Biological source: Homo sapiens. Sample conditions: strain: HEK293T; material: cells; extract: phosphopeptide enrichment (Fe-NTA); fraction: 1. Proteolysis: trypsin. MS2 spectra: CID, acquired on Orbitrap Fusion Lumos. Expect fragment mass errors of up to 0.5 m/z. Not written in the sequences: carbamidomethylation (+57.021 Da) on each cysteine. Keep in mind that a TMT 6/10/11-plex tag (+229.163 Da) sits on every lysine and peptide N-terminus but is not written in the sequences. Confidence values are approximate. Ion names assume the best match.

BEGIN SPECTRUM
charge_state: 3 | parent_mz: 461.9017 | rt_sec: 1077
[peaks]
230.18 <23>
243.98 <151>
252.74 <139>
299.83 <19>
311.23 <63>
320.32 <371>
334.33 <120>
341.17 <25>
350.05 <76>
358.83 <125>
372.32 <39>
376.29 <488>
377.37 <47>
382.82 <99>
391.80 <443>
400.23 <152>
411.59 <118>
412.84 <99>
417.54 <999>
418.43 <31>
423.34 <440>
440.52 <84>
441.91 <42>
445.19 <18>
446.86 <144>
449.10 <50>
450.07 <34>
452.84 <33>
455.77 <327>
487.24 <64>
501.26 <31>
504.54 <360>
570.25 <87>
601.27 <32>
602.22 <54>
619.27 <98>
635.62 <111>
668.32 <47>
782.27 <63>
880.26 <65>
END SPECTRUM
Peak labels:
376.29,y(1) +K
252.74,y(2)^2 +Q
619.27,y(3) +D
358.83,y(4)^2 +P
372.32,b(2) +AA
501.26,b(3) +E
668.32,b(4) +S(+79.97)
880.26,b(6) +PD
440.52,b(6)^2
487.24,y(2)-NH3
601.27,y(3)-H2O
602.22,y(3)-NH3
570.25,b(4)-H3PO4
334.33,b(5)-H3PO4^2
782.27,b(6)-H3PO4
391.80,b(6)-H3PO4^2
504.54,y(2) or b(7)^2
377.37,y(1) isotope
Matches:
- AAES(+79.97)PDQK [99%]
PTMs: phosphorylation on S4
Molecular formula: C50[13C]8H97N12[15N]2O22P
Theoretical neutral mass: 1382.6849 Da
Mass error: -1.1 ppm
Explained intensity: 41%
Backbone bonds with an ion: 6 of 7
Protein match: Monocarboxylate transporter 1 (SLC16A1, P53985)
Taxon: Homo sapiens
Measured neutral mass: 1382.683 Da
Stretches of unproven order: A1-A2